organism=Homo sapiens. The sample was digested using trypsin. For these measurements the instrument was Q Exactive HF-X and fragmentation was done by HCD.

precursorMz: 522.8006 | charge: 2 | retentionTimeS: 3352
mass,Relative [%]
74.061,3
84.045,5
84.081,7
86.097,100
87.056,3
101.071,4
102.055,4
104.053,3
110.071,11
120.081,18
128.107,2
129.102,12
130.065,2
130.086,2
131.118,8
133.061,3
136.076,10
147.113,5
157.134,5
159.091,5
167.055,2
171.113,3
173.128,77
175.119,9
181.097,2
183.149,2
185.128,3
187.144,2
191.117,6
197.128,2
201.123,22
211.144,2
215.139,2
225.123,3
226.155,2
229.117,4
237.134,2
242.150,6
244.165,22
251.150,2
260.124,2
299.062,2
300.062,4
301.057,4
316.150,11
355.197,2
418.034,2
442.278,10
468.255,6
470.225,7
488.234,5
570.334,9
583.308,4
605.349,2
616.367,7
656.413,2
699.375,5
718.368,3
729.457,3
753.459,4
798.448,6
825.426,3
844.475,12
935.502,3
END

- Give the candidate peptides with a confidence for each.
  SIDISATIPK (prob. 99%)

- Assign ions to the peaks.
  Imm-L/I 86.097
a2 173.128
b2 201.123
y2 244.165
y8 844.475
y1-H2O 129.102
b3 316.150
Imm-K-NH3 84.081
y6 616.367
y1 147.113
int(ID) 229.117
Imm-T 74.061
y7 729.457
int(TI) 215.139
int(IP-CO) 183.149
int(IP) 211.144
y1-NH3 130.086
int(TI-CO) 187.144
y2-H2O 226.155
int(SAT) 260.124
int(TI-H2O) 197.128
Likely co-fragmented peptide: IQELFHVEPGLQR [z=3] - y1 175.119, b2 242.150, y5 570.334, y6 699.375, y7 798.448, y8 935.502